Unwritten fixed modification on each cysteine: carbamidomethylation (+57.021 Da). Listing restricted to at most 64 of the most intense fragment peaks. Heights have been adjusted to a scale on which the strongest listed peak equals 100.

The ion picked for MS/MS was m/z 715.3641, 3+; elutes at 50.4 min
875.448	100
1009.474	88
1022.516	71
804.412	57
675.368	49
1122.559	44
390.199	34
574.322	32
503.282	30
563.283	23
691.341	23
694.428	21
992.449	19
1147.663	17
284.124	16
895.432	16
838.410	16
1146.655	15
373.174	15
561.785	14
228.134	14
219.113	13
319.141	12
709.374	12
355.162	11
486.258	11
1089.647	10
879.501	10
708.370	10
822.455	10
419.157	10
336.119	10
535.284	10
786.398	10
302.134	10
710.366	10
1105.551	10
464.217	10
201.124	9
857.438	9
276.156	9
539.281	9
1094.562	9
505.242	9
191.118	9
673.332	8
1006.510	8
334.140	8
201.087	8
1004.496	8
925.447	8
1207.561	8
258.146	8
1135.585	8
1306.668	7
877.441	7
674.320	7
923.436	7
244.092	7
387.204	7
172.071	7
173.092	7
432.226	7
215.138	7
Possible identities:
1) KDGYVQFGNIFAETALNEK | near certain, 99%
Molecular formula: C97H146N24O31; Monoisotopic mass: 2143.0586 Da; Matched intensity: 78%; Bond coverage: 14 of 18; Protein match: Rubrerythrin (ANACAC_02855, B0MH93); Protein positions: 36-54; Organism: Anaerostipes caccae; Neutral mass: 2143.070 Da; Residues whose order the peaks leave open: K1-Y4, E18-K19
Peak annotations:
* 276.156 = y2
* 390.199 = y3
* 503.282 = y4
* 574.322 = y5
* 675.368 = y6
* 804.412 = y7
* 875.448 = y8
* 1022.516 = y9
* 1306.668 = y12
* 464.217 = b4
* 563.283 = b5
* 691.341 = b6
* 838.410 = b7
* 895.432 = b8
* 1009.474 = b9
* 505.242 = b9 2+
* 1122.559 = b10
* 561.785 = b10 2+
* 258.146 = y2-H2O
* 373.174 = y3-NH3
* 486.258 = y4-NH3
* 786.398 = y7-H2O
* 857.438 = y8-H2O
* 284.124 = b3-NH3
* 673.332 = b6-H2O
* 674.320 = b6-NH3
* 992.449 = b9-NH3
* 535.284 = a5
* 1094.562 = a10
* 172.071 = int GN
* 173.092 = int TA
* 191.118 = int FA-CO
* 201.087 = int AE
* 219.113 = int FA
* 228.134 = int VQ
* 244.092 = int NE
* 302.134 = int AET
* 319.141 = int FGN
* 336.119 = int DGY
* 432.226 = int VQFG

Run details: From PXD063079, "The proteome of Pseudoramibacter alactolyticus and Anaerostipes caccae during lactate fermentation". The study covers Anaerostipes caccae and Pseudoramibacter alactolyticus. The proteins had been digested by trypsin. The peptide ions were fragmented by HCD; the mass spectrometer was Q Exactive.